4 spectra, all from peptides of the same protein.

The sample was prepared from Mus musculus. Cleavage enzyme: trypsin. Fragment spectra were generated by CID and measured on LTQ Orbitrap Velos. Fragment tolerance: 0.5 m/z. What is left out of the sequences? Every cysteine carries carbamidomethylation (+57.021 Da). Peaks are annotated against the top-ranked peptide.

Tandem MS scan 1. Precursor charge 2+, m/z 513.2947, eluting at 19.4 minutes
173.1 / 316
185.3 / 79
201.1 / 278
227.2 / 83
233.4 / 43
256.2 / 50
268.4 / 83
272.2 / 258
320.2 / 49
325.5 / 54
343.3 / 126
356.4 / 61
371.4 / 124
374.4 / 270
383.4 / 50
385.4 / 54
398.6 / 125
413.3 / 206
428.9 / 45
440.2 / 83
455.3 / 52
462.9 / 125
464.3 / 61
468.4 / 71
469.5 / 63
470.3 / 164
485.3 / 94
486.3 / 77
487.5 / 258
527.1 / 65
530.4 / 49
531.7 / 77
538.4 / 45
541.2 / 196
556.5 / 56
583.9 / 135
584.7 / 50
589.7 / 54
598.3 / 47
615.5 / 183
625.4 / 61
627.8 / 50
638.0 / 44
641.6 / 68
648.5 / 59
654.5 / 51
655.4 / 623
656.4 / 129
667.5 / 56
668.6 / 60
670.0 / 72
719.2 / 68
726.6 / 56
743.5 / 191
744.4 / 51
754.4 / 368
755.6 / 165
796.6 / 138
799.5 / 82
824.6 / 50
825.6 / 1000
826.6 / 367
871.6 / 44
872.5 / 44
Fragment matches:
* 470.3 = y4
* 541.2 = y5
* 655.4 = y6
* 754.4 = y7
* 825.6 = y8
* 413.3 = y8++
* 201.1 = b2
* 272.2 = b3
* 485.3 = b5
* 556.5 = b6
* 871.6 = b9
* 468.4 = b5-NH3
* 538.4 = b6-H2O
* 625.4 = b7-H2O
* 173.1 = a2
* 343.3 = a4
* 656.4 = y6 M+1
* 755.6 = y7 M+1
* 826.6 = y8 M+1
Proposed peptide: SLAVNASVEK[Label:13C(6)15N(2)] (confidence 99%)

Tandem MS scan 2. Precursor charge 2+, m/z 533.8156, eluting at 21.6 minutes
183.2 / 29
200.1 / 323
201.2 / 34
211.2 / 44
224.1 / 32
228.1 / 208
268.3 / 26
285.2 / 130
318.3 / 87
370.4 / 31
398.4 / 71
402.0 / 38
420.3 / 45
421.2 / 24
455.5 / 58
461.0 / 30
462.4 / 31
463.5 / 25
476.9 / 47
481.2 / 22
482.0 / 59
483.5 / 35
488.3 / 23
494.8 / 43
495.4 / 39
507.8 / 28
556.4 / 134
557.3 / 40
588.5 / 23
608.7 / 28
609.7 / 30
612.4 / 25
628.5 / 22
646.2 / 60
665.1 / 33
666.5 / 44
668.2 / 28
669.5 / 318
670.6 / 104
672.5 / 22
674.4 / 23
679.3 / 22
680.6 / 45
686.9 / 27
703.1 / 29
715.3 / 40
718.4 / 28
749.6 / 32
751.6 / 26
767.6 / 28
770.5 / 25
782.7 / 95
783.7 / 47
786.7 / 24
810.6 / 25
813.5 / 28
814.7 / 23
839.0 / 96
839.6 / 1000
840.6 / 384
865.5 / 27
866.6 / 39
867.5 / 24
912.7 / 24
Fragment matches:
* 318.3 = y2
* 455.5 = y3
* 556.4 = y4
* 669.5 = y5
* 782.7 = y6
* 839.6 = y7
* 228.1 = b2
* 285.2 = b3
* 398.4 = b4
* 612.4 = b6
* 749.6 = b7
* 912.7 = b8
* 211.2 = b2-NH3
* 268.3 = b3-NH3
* 200.1 = a2
* 370.4 = a4
* 483.5 = a5
* 557.3 = y4 M+1
* 670.6 = y5 M+1
* 783.7 = y6 M+1
* 840.6 = y7 M+1
Proposed peptide: NIGIITHYK[Label:13C(6)15N(2)] (confidence 99%)

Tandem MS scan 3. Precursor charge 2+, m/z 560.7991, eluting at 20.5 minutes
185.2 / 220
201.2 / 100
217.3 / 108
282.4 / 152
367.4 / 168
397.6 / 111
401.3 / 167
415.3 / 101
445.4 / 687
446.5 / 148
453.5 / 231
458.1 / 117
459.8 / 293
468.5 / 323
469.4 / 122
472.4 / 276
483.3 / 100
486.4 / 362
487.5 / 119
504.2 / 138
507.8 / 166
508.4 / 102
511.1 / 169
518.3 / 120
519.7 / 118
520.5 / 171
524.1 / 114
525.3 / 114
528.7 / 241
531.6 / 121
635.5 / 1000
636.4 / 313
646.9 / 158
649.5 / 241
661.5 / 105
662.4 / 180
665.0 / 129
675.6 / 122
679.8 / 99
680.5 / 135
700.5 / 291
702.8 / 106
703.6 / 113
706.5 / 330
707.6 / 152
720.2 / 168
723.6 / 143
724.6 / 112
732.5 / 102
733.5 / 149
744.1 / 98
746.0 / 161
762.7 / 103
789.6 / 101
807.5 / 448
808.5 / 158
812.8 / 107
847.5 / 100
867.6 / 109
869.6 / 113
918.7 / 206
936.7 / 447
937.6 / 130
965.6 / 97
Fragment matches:
* 401.3 = y3
* 472.4 = y4
* 635.5 = y5
* 706.5 = y6
* 807.5 = y7
* 936.7 = y8
* 185.2 = b2
* 415.3 = b4
* 486.4 = b5
* 649.5 = b6
* 867.6 = b8
* 487.5 = b5 M+1
* 636.4 = y5 M+1
* 707.6 = y6 M+1
* 808.5 = y7 M+1
* 937.6 = y8 M+1
Proposed peptide: AIETAYAM[Oxidation]VK[Label:13C(6)15N(2)] (confidence 99%)

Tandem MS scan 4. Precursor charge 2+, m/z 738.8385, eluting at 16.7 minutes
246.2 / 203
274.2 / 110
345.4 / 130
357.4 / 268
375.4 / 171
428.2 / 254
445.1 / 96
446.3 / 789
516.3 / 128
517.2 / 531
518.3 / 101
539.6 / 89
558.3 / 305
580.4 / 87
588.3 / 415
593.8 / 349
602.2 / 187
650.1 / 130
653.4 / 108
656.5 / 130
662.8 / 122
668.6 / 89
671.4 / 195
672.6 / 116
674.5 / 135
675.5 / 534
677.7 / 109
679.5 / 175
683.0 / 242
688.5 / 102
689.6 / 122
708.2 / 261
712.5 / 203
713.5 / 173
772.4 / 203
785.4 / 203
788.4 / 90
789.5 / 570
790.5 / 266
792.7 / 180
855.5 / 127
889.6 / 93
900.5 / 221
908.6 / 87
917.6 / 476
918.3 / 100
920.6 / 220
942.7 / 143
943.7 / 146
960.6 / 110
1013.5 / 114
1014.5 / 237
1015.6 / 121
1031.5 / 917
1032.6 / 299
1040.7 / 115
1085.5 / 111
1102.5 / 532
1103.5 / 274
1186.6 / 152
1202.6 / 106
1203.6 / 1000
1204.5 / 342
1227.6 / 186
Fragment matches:
* 345.4 = y2
* 517.2 = y4
* 588.3 = y5
* 675.5 = y6
* 789.5 = y7
* 917.6 = y8
* 1031.5 = y9
* 516.3 = y9++
* 1102.5 = y10
* 1203.6 = y11
* 274.2 = b2
* 688.5 = b6
* 889.6 = b8
* 960.6 = b9
* 772.4 = y7-NH3
* 900.5 = y8-NH3
* 1085.5 = y10-NH3
* 1186.6 = y11-NH3
* 671.4 = b6-NH3
* 785.4 = b7-NH3
* 246.2 = a2
* 428.2 = b4-H2O or y3-H2O
* 446.3 = y3 or b4
* 1013.5 = b10-H2O or y9-H2O
* 1014.5 = b10-NH3 or y9-NH3
* 518.3 = y4 M+1
* 790.5 = y7 M+1
* 1032.6 = y9 M+1
* 1103.5 = y10 M+1
* 1204.5 = y11 M+1
Proposed peptide: CLTANQNSAATCR[Label:13C(6)15N(4)] (confidence 99%)

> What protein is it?
Probable helicase senataxin (Setx, A2AKX3).